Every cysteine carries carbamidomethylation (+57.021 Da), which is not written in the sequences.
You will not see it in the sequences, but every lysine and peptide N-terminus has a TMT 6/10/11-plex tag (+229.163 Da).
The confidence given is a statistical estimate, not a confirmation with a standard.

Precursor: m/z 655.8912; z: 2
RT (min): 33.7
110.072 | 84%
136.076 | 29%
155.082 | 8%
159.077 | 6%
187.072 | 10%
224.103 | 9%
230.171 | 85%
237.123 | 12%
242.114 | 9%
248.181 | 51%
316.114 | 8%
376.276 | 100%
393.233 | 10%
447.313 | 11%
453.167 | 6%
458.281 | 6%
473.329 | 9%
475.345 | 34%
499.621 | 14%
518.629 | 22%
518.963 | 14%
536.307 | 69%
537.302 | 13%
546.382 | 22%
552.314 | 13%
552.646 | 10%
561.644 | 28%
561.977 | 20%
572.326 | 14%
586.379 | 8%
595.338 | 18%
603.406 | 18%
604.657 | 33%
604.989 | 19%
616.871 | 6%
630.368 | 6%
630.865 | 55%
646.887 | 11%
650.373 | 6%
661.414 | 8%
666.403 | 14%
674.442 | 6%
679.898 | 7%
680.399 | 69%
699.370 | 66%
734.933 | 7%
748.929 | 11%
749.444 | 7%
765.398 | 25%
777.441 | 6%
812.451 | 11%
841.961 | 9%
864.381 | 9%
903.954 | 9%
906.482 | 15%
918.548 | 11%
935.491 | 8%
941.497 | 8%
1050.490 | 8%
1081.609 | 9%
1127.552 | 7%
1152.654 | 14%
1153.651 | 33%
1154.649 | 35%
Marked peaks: 376.276 -> y1; 447.313 -> y2; 546.382 -> y3; 661.414 -> y4; 918.548 -> y7; 393.233 -> b1; 650.373 -> b4; 765.398 -> b5; 646.887 -> precursor-H2O^2; 136.076 -> Y immonium; 230.171 -> tag ion
Top hit: YGSLDVAK
Confidence: high
Modified residues: only the fixed ones
Theoretical neutral mass: 1309.7647 Da
Precursor error: +2.4 ppm
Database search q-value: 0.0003
Precursor neutral mass: 1309.768 Da

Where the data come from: The material is from Rattus norvegicus. Recorded for this sample: material: adenohypophysis; multiplexed conditions: negative control and GnRH (gonadorelin) treated. The proteins had been digested by trypsin. The fragmentation method was HCD, and the measurements were made on Q Exactive HF.